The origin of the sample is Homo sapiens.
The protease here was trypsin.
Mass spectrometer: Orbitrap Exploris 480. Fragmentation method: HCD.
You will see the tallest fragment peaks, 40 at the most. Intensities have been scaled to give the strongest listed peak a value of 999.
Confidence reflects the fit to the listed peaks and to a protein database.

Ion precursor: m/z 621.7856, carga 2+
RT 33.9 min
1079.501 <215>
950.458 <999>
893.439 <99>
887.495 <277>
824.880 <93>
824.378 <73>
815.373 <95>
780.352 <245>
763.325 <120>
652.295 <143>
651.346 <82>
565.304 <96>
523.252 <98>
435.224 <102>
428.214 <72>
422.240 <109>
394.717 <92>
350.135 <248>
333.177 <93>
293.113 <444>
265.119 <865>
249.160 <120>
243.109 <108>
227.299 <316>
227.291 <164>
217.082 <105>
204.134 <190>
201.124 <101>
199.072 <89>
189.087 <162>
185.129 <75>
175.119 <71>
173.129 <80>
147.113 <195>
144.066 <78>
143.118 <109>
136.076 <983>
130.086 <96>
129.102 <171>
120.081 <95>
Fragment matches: 147.113: y1, 204.134: y2, 333.177: y3, 523.252: y4, 652.295: y5, 780.352: y6, 893.439: y7, 950.458: y8, 1079.501: y9, 293.113: b2, 350.135: b3, 129.102: y1-H2O, 130.086: y1-NH3, 763.325: y6-NH3, 265.119: a2, 428.214: internal-EGLQ, 136.076: immonium Y
Top candidate: YEGLQEW(+3.99)EGK, probability 0.90
PTMs: oxidation to kynurenine on W7
Theoretical neutral mass: 1241.5564 Da
Precursor mass error: +0.2 ppm
Matched intensity: 66%
Cleavages seen: 9 of 9
From protein: Apolipoprotein B-100 (APOB, P04114)
Protein positions: 3964-3973